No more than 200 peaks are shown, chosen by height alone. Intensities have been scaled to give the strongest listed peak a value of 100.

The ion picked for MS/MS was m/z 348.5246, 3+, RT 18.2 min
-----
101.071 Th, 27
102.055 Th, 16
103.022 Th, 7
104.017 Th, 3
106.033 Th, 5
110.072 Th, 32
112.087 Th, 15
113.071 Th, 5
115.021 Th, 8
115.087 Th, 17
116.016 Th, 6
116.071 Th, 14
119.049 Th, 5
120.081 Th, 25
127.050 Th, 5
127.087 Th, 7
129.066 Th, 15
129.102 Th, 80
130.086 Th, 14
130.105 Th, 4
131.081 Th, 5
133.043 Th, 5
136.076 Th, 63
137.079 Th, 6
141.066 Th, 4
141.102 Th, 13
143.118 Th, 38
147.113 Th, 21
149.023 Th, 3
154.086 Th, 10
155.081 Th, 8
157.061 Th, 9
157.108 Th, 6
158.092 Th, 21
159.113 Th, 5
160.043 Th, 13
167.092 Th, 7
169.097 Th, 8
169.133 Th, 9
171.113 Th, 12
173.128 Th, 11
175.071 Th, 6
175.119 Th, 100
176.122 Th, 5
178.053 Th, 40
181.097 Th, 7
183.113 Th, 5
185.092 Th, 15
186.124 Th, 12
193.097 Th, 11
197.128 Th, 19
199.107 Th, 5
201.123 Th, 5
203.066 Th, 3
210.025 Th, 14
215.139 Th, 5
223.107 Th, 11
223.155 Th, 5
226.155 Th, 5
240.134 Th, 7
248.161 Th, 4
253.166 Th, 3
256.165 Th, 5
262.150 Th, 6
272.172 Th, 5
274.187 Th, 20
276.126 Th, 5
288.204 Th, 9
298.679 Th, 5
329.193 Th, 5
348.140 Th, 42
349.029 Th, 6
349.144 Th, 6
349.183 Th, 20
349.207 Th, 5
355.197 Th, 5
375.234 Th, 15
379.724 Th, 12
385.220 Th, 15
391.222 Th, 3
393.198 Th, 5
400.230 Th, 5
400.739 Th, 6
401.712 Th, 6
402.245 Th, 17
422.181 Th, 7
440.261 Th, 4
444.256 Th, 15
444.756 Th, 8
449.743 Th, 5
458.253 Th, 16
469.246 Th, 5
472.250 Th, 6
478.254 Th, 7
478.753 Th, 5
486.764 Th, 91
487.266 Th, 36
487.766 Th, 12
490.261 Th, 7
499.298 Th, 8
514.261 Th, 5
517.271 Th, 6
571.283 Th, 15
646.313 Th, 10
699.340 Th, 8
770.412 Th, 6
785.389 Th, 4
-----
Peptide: AGLREDQVR (confidence 0.99)
Mods: none | Theoretical neutral mass: 1042.5520 Da | Precursor error: +0.0 ppm | Cleavages seen: 8 of 8 | From protein: phosphoethanolamine N-methyltransferase (BOX15_Mlig025765g3, A0A267FYY4) | Position in protein: 105-113 | Order not shown by the fragments: none
Assigned peaks:
  175.119 y1
  274.187 y2
  402.245 y3
  517.271 y4
  646.313 y5
  401.712 y6++
  458.253 y7++
  486.764 y8++
  129.066 b2
  157.108 y1-H2O
  158.092 y1-NH3
  385.220 y3-NH3
  785.389 y6-NH3
  393.198 y6-NH3++
  449.743 y7-NH3++
  478.254 y8-NH3++
  101.071 a2
  514.261 int. LRED
  102.055 immonium E
  112.087 immonium R-NH3
  176.122 y1 isotope
  478.753 y8-NH3++ isotope
  487.266 y8++ isotope
  487.766 y8++ 2nd isotope

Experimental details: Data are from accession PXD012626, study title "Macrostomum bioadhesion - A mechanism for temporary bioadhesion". The material is from Macrostomum lignano. Proteins were cut into peptides with trypsin. Peptides were fragmented with HCD and the spectra were recorded on Q Exactive.